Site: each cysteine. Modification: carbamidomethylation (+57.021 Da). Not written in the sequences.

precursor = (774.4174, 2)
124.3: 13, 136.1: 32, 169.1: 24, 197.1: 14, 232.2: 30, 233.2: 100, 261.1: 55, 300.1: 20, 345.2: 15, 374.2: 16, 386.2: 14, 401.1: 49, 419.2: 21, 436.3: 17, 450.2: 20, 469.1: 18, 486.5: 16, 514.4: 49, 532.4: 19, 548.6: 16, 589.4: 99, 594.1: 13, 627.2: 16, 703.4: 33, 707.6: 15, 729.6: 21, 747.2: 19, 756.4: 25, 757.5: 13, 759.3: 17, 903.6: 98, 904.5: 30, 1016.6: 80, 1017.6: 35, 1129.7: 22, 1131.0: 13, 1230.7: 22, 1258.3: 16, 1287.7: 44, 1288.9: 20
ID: M(ox)LGTLLEANPFLGR, very strong
Modifications: oxidation on M1; Formula: C69H114N18O20S; Precursor mass error: +1.6 ppm; Matched intensity: 70%; From protein: Large ribosomal subunit assembly factor BipA (typA, A0A1S1P7R4); Protein positions: 205-218; Order taken from the database: M1-L2, E7-A8, P10-F11, G13-R14
Peak annotations: 232.2: y2, 233.2: a2, 261.1: b2, 300.1: b3-H2O, 345.2: y3, 401.1: b4-H2O, 419.2: b4, 514.4: b5-H2O, 532.4: b5, 589.4: y5, 703.4: y6, 903.6: y8, 904.5: y8 13C, 1016.6: y9, 1017.6: y9 13C, 1129.7: y10, 1230.7: y11, 1287.7: y12, 1288.9: y12 13C

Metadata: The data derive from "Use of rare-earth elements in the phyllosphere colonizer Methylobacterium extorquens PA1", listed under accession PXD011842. Organism(s): Methylorubrum extorquens PA1. Sample details: strain: PA1; material: bacterial cells. Digestion was done with trypsin. Tandem mass spectra were obtained on Orbitrap Fusion by means of HCD fragmentation. The fragment scans are low resolution (about ±0.5 m/z).